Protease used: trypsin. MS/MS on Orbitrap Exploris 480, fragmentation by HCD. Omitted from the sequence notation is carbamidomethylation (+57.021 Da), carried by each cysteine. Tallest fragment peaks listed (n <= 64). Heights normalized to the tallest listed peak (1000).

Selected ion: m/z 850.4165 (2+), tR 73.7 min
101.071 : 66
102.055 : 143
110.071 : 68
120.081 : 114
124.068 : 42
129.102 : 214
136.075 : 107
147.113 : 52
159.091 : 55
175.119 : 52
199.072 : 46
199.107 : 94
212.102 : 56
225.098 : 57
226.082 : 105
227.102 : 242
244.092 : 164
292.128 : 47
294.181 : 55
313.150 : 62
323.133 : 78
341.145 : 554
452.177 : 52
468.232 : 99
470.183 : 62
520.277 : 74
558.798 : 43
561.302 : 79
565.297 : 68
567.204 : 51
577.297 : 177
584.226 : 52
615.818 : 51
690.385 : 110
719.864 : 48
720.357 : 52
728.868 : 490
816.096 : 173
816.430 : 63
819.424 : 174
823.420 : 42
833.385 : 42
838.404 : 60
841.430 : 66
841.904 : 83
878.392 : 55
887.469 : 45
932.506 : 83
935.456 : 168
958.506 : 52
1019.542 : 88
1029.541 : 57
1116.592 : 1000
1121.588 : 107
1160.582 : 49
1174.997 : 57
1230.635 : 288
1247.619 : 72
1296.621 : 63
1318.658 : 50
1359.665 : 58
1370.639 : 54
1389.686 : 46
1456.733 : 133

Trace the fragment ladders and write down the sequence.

The precursor at m/z 850.4165 with charge 2+ has a neutral mass of 1698.818 Da.

The y ions, taken from the C-terminus, build up from water plus a proton (19.018):
y1 147.113: +128.095 = K
y2 294.181: +147.068 = F
y4 520.277: +226.096 = a gap that could be E + P
y5 577.297: +57.020 = G
y6 690.385: +113.088 = L/I
y7 819.424: +129.039 = E
y8 932.506: +113.082 = L/I
y9 1019.542: +87.036 = S
y10 1116.592: +97.050 = P
y11 1230.635: +114.043 = N
y12 1359.665: +129.030 = E
y13 1456.733: +97.068 = P
Step from the last y ion to MH+: 243.09 = a gap that could be D + Q, or E + N, or G + W

With a proton (1.007) as the starting point, the b ladder from the N-terminus reads:
b2 244.092: +243.085 = a gap that could be D + Q, or E + N, or G + W
b3 341.145: +97.053 = P
b4 470.183: +129.038 = E
b5 584.226: +114.043 = N

That gives [gap 243.085]PENPSLELG[gap 226.096]FK; these steps do not settle the rest. Any L could be I.

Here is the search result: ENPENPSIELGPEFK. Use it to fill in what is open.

EN accounts for the 243.085 gap (calc. 243.086).
PE accounts for the 226.096 gap (calc. 226.095).
Peptide mass: 1698.810 Da (calculated).

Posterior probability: 90%
Ions assigned: 102.055 [a1], 120.081 [immonium F], 129.102 [y1-H2O], 147.113 [y1], 199.107 [int PE-CO], 212.102 [int NP], 226.082 [b2-H2O], 227.102 [int PE], 244.092 [b2], 294.181 [y2], 313.150 [a3], 323.133 [b3-H2O], 341.145 [b3], 452.177 [b4-H2O], 470.183 [b4], 520.277 [y4], 558.798 [y10++], 567.204 [b5-NH3], 577.297 [y5], 584.226 [b5], 615.818 [y11++], 690.385 [y6], 719.864 [y13-H2O++], 720.357 [y13-NH3++], 728.868 [y13++], 819.424 [y7], 841.904 [prec-NH3++], 932.506 [y8], 1019.542 [y9], 1116.592 [y10], 1230.635 [y11], 1359.665 [y12], 1456.733 [y13]